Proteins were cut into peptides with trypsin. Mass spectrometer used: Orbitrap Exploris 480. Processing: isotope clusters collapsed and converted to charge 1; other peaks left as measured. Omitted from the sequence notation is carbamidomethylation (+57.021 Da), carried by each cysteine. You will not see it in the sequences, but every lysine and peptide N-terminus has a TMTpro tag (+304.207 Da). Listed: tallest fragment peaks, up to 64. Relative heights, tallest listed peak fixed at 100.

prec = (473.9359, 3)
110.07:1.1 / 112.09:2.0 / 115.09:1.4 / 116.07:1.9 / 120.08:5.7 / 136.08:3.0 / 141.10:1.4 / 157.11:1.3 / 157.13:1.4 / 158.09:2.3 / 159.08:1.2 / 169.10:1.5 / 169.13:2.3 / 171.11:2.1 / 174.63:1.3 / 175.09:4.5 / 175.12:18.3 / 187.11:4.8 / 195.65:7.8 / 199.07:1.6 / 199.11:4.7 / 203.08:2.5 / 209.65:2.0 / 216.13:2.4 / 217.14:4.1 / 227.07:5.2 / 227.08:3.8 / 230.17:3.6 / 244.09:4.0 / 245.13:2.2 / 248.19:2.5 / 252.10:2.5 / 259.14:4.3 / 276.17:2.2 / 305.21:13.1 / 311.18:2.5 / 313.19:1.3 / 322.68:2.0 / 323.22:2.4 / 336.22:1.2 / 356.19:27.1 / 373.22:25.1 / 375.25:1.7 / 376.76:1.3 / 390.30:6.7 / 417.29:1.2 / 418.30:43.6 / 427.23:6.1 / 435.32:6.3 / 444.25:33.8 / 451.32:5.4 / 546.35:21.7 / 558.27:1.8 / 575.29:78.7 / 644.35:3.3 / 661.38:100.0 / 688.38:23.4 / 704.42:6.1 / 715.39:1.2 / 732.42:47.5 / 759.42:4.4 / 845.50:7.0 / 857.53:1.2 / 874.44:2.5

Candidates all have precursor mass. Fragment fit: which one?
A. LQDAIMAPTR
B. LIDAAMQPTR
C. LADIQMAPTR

A - LQDAIMAPTR. Totals of matched b and y ions: 14 for A, 5 for B and 8 for C.

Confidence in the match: 99%
Identified fragments: 112.09 (Imm-R-NH3) | 141.10 (int(AP-CO)) | 157.11 (y1-H2O) | 158.09 (y1-NH3) | 169.10 (int(AP)) | 171.11 (int(PT-CO)) | 175.09 (int(MA-CO)) | 175.12 (y1) | 187.11 (y3++) | 199.11 (int(PT)) | 203.08 (int(MA)) | 217.14 (int(IM-CO)) | 244.09 (int(QD)) | 245.13 (int(IM)) | 259.14 (y2-NH3) | 276.17 (y2) | 305.21 (tag ion) | 356.19 (y3-NH3) | 373.22 (y3) | 390.30 (a1) | 418.30 (b1) | 427.23 (y4-NH3) | 444.25 (y4) | 546.35 (b2) | 558.27 (y5-NH3) | 575.29 (y5) | 644.35 (b3-NH3) | 661.38 (b3) | 688.38 (y6) | 704.42 (a4) | 715.39 (b4-NH3) | 732.42 (b4) | 759.42 (y7) | 845.50 (b5) | 874.44 (y8)